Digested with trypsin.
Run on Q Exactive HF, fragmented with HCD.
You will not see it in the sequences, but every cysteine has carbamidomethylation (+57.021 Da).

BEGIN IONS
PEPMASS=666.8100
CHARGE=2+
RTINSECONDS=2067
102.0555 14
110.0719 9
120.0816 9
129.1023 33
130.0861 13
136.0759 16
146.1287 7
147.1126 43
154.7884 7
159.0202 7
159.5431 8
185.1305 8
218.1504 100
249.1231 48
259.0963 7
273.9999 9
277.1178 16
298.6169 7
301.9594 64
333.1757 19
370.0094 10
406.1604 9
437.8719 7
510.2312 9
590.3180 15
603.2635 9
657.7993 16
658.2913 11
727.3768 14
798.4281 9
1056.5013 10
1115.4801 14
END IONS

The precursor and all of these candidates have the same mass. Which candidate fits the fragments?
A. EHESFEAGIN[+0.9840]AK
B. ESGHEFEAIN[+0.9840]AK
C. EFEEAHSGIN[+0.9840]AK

Best fit: C
Tally of matched b and y ions: 4 for A, 4 for B and 9 for C.

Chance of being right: 99%
Marked peaks: 102.0555 (a1), 110.0719 (imm H), 120.0816 (imm F), 129.1023 (y1-H2O), 130.0861 (y1-NH3), 147.1126 (y1), 218.1504 (y2), 249.1231 (a2), 277.1178 (b2), 333.1757 (y3), 406.1604 (b3), 590.3180 (y6), 657.7993 (parent-H2O^2), 658.2913 (parent-NH3^2), 727.3768 (y7), 1056.5013 (y10), 1115.4801 (b10)